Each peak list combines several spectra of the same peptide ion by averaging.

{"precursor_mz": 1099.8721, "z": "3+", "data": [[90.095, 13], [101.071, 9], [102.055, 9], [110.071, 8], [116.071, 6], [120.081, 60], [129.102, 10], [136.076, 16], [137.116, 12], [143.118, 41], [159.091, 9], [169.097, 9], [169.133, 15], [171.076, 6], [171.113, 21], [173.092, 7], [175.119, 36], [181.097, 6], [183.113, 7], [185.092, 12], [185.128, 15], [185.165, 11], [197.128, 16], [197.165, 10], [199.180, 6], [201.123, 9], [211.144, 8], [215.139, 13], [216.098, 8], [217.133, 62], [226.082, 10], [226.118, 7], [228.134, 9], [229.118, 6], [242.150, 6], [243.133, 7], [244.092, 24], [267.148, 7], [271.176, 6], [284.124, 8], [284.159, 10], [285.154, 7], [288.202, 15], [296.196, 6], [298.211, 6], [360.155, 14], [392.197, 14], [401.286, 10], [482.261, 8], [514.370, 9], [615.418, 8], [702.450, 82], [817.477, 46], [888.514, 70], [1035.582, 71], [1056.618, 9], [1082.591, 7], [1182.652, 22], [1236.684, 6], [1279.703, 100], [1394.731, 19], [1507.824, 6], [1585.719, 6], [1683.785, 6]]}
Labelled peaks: 102.055 [imm. E]; 120.081 [imm. F]; 143.118 [a2]; 171.113 [b2]; 173.092 [int(TA)]; 175.119 [y1]; 197.128 [int(TL-H2O)]; 201.123 [int(ID-CO)]; 215.139 [int(TL)]; 216.098 [int(NE-CO)]; 226.082 [int(NE-H2O)]; 228.134 [int(IN)]; 229.118 [int(ID)]; 244.092 [int(NE)]; 271.176 [y2-NH3]; 284.124 [int(PDA)]; 285.154 [b3]; 288.202 [y2]; 360.155 [int(DPF)]; 392.197 [int(PFF)]; 401.286 [y3]; 514.370 [y4]; 615.418 [y5]; 702.450 [y6]; 817.477 [y7]; 888.514 [y8]; 1035.582 [y9]; 1182.652 [y10]; 1279.703 [y11]; 1394.731 [y12]; 1507.824 [y13]
ID: GINES[Carbamyl]DM[Oxidation]VLMPDASTAVIDPFFADSTLIIR [low]; or GINES[Carbamyl]DMVLM[Oxidation]PDASTAVIDPFFADSTLIIR [low]
Protein's organism: Escherichia coli

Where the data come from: Sample source (organism): Escherichia coli. The technique used to fragment the peptides was HCD.